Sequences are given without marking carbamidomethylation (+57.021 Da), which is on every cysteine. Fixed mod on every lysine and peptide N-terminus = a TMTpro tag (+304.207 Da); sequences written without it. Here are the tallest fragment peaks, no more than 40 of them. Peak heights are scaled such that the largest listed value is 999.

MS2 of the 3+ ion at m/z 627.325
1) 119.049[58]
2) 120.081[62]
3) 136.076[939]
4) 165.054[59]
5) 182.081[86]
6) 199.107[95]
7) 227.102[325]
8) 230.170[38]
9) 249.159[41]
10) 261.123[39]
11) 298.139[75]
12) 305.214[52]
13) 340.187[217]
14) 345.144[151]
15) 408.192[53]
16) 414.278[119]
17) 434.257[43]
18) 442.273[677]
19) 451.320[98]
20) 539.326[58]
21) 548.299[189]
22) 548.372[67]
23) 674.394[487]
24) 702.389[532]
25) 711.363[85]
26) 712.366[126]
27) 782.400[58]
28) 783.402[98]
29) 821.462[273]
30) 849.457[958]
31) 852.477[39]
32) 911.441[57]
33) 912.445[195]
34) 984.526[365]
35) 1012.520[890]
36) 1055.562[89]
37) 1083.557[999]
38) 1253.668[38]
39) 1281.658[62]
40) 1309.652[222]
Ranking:
  HPYFYAPELLYY: confident, 99%
PTMs: only the fixed ones
Chemical formula: C89[13C]7H127N15[15N]2O22
Calculated mass: 1878.9517 Da
Intensity explained: 86%
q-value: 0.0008
Precursor neutral mass: 1878.953 Da
Termini: one end was not made by the enzyme
Order not shown by the fragments: P7-E8
Fragment annotation: 120.081 (immonium F), 136.076 (immonium Y), 182.081 (y1), 199.107 (int PE-CO), 227.102 (int PE), 261.123 (int PY), 298.139 (int APE), 305.214 (intact tag), 340.187 (int PEL), 345.144 (y2), 408.192 (int PYF), 414.278 (a1), 442.273 (b1), 539.326 (b2), 674.394 (a3), 702.389 (b3), 821.462 (a4), 849.457 (b4), 984.526 (a5), 1012.520 (b5), 1055.562 (a6), 1083.557 (b6), 1281.658 (a8), 1309.652 (b8)

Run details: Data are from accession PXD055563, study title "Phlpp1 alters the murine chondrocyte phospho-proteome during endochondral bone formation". Species: Mus musculus. The peptides come from proteins digested with trypsin. MS/MS acquired on Orbitrap Fusion Lumos.